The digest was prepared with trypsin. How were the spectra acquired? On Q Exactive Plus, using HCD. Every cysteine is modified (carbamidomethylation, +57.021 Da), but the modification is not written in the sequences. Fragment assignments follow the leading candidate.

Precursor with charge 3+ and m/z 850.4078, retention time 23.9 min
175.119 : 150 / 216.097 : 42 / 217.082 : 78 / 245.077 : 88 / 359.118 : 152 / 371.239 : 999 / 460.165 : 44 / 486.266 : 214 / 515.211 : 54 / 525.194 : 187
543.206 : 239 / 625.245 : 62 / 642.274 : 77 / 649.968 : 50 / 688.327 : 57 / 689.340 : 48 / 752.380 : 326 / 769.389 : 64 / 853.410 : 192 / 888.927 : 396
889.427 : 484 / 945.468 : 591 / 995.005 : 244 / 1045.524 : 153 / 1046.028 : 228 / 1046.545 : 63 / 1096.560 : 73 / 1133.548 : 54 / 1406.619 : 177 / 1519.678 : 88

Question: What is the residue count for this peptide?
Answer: 23 residues long.

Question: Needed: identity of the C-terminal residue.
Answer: R, arginine.

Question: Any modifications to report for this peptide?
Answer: The answer is no.

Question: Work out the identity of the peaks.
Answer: 175.119 is y1; 371.239 is y3; 486.266 is y4; 688.327 is y12++; 752.380 is y13++; 853.410 is y15++; 888.927 is y16++; 945.468 is y17++; 995.005 is y18++; 1045.524 is y19++; 245.077 is b2; 359.118 is b3; 460.165 is b4; 543.206 is b5-H2O; 642.274 is b6-H2O; 217.082 is a2; 216.097 is NT internal; 889.427 is y16++ M+1; 1046.028 is y19++ M+1

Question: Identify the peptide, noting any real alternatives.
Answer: DENTTVIASDKPAAYDRTDDPVR 99%

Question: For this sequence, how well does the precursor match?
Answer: The calculated m/z comes out at 850.4087, for an error of -1.0 ppm.

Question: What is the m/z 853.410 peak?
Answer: The ion observed at m/z 853.410 is y15++. It represents the last 15 residues (SDKPAAYDRTDDPVR), charge 2+.